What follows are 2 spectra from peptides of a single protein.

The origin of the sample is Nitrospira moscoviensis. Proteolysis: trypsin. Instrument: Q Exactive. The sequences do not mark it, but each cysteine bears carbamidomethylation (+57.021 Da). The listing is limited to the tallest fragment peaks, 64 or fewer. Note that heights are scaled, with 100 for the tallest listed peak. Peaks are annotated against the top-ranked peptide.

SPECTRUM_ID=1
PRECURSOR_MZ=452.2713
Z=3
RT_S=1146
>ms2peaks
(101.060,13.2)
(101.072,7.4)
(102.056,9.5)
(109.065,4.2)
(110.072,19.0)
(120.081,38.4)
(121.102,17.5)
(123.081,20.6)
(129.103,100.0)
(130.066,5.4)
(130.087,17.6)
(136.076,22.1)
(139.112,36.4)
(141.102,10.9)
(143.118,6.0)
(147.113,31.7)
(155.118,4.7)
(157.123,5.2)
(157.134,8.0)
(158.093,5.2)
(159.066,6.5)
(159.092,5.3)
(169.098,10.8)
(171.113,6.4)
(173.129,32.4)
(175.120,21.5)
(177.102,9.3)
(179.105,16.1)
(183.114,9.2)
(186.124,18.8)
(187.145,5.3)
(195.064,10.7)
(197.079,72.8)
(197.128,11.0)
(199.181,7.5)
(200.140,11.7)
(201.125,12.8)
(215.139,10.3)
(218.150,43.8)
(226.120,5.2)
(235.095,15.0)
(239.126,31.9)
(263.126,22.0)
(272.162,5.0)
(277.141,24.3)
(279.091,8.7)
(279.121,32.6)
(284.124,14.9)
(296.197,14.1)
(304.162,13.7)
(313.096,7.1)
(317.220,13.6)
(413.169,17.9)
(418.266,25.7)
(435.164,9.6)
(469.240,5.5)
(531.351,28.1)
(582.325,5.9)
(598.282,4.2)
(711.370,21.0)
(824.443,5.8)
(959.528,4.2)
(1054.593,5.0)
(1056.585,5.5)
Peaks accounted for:
Imm-E 102.056
y1-H2O 129.103
y1-NH3 130.087
b3-H2O^2+ 141.102
a2 143.118
y1 147.113
b2 171.113
y2-H2O 200.140
y2-NH3 201.125
y2 218.150
int. TVA 272.162
int. PAD 284.124
y3 317.220
int. PADE 413.169
y4 418.266
y5 531.351
b6 582.325
b7 711.370
b8 824.443
y9 959.528
y10 1056.585
Possible sequences:
1. LGKPADEILTVAK (99%)

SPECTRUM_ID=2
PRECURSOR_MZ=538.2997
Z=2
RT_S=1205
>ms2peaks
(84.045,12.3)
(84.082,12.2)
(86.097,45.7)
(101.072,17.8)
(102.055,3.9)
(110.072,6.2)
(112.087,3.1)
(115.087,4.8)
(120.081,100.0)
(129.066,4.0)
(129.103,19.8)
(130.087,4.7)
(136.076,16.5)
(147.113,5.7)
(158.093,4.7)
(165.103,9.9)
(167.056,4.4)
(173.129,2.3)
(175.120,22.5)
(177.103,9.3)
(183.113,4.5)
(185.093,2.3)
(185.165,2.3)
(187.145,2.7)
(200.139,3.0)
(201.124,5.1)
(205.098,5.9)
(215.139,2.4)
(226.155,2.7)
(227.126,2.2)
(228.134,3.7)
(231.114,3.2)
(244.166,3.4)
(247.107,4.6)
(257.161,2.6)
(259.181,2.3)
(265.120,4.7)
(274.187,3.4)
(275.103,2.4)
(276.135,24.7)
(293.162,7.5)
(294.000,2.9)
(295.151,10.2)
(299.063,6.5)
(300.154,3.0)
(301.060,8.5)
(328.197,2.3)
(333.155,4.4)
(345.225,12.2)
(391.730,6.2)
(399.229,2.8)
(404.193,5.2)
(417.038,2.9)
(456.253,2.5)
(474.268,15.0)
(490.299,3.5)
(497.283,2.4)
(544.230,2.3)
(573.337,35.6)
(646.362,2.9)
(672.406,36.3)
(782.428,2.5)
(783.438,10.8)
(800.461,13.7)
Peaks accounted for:
Imm-E-H2O 84.045
a2 101.072
Imm-E 102.055
Imm-R-NH3 112.087
Imm-F 120.081
b2 129.066
y1-NH3 158.093
y1 175.120
int. GF-CO 177.103
int. QV-CO 200.139
int. GF 205.098
int. QV 228.134
y2-NH3 257.161
y2 274.187
b3 276.135
int. VEA 300.154
y3-NH3 328.197
int. GFQ 333.155
y3 345.225
y7-H2O^2+ 391.730
b4 404.193
y4-H2O 456.253
y4 474.268
y5 573.337
y6 672.406
y7-NH3 783.438
y7 800.461
Possible sequences:
1. AGFQVVEAVR (99%)

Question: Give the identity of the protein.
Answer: Putative Universal stress protein UspA (NITMOv2_3819, A0A0K2GH77).

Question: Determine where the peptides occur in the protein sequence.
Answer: AGFQVVEAVR (222-231), LGKPADEILTVAK (232-244).

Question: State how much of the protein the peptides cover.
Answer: Out of 285 residues, 23; that is 8%.